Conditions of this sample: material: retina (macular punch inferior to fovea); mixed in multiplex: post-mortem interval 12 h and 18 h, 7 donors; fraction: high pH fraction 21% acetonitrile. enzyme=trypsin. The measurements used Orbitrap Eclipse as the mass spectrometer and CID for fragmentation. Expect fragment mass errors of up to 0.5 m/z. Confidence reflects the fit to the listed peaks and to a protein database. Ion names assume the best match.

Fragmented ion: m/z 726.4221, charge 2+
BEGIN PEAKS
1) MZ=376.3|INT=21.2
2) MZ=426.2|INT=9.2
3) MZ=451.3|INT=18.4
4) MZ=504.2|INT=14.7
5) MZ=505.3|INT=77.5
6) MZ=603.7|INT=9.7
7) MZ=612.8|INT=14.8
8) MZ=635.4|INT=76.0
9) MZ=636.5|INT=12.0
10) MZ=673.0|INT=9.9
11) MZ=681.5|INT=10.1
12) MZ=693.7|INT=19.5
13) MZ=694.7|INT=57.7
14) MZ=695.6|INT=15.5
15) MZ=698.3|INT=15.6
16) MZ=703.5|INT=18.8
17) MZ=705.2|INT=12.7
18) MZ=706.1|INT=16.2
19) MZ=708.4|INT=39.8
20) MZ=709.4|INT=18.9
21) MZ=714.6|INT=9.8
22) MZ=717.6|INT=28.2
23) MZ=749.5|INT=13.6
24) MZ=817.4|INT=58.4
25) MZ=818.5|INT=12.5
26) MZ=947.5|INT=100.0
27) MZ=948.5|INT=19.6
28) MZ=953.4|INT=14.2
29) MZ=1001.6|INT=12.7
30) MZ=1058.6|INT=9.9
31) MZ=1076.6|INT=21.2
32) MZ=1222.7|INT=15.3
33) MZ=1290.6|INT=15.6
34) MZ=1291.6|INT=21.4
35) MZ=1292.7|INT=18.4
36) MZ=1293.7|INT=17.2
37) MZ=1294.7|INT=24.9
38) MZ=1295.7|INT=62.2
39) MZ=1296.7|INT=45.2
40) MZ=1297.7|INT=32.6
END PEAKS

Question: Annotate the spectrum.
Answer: y1 = 451.3 | y3 = 635.4 | y4 = 749.5 | y6 = 947.5 | y7 = 1076.6 | b1 = 376.3 | b2 = 505.3 | b4 = 703.5 | b5 = 817.4 | b7 = 1001.6 | y7-H2O = 1058.6 | p-H2O^2 = 717.6 | y3 13C = 636.5 | b5 13C = 818.5 | y6 13C = 948.5

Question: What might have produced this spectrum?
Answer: [TMTpro]-AEPTNPSK[TMTpro] 99%

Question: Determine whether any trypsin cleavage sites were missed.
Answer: The peptide contains none.

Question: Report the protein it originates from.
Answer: Apoptosis-associated speck-like protein containing a CARD (PYCARD, Q9ULZ3), residues 151 to 158.

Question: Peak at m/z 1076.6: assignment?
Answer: The ion at m/z 1076.6 is y7, corresponding to the last 7 residues (EPTNPSK), charge 1+.